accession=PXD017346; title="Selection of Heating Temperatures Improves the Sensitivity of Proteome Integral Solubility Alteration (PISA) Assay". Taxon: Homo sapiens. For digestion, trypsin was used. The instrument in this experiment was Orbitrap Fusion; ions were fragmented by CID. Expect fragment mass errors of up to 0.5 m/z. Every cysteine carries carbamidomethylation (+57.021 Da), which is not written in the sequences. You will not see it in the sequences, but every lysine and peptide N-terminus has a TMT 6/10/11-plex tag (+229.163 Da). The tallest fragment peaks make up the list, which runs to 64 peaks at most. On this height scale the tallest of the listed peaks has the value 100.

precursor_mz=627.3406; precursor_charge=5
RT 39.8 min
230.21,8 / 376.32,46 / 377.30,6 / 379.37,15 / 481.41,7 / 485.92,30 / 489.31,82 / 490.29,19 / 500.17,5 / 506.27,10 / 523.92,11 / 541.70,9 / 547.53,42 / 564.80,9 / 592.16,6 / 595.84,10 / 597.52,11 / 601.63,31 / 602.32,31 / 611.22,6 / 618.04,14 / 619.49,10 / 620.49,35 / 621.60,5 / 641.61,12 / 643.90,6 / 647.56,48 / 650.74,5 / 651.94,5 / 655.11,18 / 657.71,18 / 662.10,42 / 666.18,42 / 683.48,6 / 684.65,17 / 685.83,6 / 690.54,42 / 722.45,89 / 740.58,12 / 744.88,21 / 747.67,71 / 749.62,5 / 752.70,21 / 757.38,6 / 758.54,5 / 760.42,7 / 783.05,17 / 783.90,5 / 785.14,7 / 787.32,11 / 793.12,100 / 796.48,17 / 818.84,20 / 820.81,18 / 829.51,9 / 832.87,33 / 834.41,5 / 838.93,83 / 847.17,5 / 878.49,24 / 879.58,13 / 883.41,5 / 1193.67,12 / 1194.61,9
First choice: LYLQMWEHYAAGNKPDHMIK - secure
Calculated mass: 3131.6657 Da; Protein: UDP-N-acetylglucosamine--peptide N-acetylglucosaminyltransferase 110 kDa subunit (OGT, O15294); Protein positions: 1019-1038; Observed mass: 3131.667 Da
What each peak is:
  376.32 y1
  377.30 y1 13C
  379.37 y4^2+
  489.31 y2
  490.29 y2 13C
  506.27 b2
  523.92 y10^3+
  547.53 y11^3+
  597.52 b7^2+
  619.49 b3
  620.49 y3
  621.60 y3 13C
  647.56 y13^3+
  666.18 b8^2+
  690.54 y14^3+
  722.45 b14^3+
  747.67 b9^2+ or b4
  749.62 y9^2+
  752.70 y15^3+
  757.38 y4
  783.05 b10^2+
  785.14 y10^2+
  793.12 b16^3+
  796.48 y16^3+
  818.84 b11^2+
  820.81 y11^2+
  838.93 y17^3+ or b17^3+
  847.17 b12^2+
  878.49 b5
  879.58 b5 13C
  1193.67 b7 or y16^2+